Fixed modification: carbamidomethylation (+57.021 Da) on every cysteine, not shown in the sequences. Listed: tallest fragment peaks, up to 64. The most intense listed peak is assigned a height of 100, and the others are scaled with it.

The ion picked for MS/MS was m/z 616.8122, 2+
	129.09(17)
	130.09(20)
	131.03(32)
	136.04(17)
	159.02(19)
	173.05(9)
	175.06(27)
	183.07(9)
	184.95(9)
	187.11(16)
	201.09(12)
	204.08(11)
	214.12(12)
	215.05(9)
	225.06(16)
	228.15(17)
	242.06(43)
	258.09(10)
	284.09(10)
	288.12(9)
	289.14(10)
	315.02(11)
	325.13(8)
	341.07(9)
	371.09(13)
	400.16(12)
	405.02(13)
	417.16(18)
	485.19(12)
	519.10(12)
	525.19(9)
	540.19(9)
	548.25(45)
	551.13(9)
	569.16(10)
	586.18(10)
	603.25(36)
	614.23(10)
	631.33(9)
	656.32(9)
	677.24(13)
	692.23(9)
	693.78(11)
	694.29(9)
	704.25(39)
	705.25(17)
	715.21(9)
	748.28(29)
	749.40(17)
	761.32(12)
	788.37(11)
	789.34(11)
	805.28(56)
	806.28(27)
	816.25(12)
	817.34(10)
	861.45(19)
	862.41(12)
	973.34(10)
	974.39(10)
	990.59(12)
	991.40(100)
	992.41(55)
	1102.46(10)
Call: LQWTTWQNR
Certainty: 99%
Alternative assignments: n/a
PTMs: none
Formula: C56H81N17O15
Explained intensity: 48%
Bond coverage: 7 of 8
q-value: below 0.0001
Source protein: tetrahydrofolate synthase (Tery_1603, Q115E2)
Organism: Trichodesmium erythraeum
Neutral mass: 1231.610 Da
Order not fixed by the main ion series: L1-Q2
Annotated peaks: 175.06 y1+; 289.14 y2+; 417.16 y3+; 603.25 y4+; 704.25 y5+; 805.28 y6+; 991.40 y7+; 242.06 b2+; 816.25 b6+; 586.18 y4-NH3+; 1102.46 y8-NH3+; 225.06 b2-NH3+; 214.12 a2+; 400.16 a3+ or y3-NH3+; 788.37 a6+ or y6-NH3+; 159.02 imm. W; 705.25 y5+ 13C; 806.28 y6+ 13C; 992.41 y7+ 13C

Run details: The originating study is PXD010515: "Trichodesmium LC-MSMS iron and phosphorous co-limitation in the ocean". organism=Trichodesmium erythraeum IMS101. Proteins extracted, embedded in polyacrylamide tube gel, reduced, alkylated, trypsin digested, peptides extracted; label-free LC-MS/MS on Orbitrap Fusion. Enzymatic digestion was performed using trypsin. The measurements were made on Orbitrap Fusion. Fragments were measured at unit resolution, so match them within 0.5 m/z.